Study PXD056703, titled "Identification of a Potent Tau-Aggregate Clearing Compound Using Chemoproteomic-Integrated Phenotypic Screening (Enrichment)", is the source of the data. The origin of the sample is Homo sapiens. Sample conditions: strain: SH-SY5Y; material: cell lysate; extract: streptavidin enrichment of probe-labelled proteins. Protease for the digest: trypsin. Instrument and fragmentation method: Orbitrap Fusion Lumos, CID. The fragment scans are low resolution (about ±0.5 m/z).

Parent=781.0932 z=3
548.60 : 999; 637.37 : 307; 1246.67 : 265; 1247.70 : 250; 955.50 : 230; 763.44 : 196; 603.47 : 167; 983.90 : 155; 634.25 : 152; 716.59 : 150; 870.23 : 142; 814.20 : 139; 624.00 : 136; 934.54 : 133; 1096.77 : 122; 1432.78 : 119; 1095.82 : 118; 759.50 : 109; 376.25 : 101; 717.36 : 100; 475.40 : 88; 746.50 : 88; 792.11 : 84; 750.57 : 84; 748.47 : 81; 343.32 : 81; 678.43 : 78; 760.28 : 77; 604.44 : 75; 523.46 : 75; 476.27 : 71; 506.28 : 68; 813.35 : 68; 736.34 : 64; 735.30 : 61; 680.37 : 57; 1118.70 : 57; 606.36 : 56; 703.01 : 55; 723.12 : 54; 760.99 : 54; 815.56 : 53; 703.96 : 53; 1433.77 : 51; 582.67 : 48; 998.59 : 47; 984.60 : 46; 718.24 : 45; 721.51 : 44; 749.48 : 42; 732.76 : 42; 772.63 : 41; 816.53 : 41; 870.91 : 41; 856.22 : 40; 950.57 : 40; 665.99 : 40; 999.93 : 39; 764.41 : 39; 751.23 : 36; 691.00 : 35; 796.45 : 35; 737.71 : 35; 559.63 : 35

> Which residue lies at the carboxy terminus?
Lysine, i.e. K.

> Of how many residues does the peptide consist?
The peptide has 17 residues.

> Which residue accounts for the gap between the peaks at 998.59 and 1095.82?
Observed difference: 97.23. Matching residue: proline (P). Residue mass: 97.05.

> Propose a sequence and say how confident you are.
SSEEPTEK[TMT6plex]EPPGQLQVK[TMT6plex] [secure]

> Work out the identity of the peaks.
376.25: y1+, 475.40: y2+, 548.60: y8++, 603.47: y3+, 604.44: y3+ isotope, 624.00: b9++, 637.37: y13+++, 716.59: y4+, 856.22: y11++, 870.23: b14++, 955.50: y13++, 983.90: b16++, 998.59: y7+, 1095.82: y8+, 1118.70: y16-H2O++, 1246.67: b9+, 1247.70: b9+ isotope

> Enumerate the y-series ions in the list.
y1, y2, y3, y4, y7, y8, y11 and y13.

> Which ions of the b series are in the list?
b9, b14 and b16.

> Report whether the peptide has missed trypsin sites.
Total missed: 1 (after K8).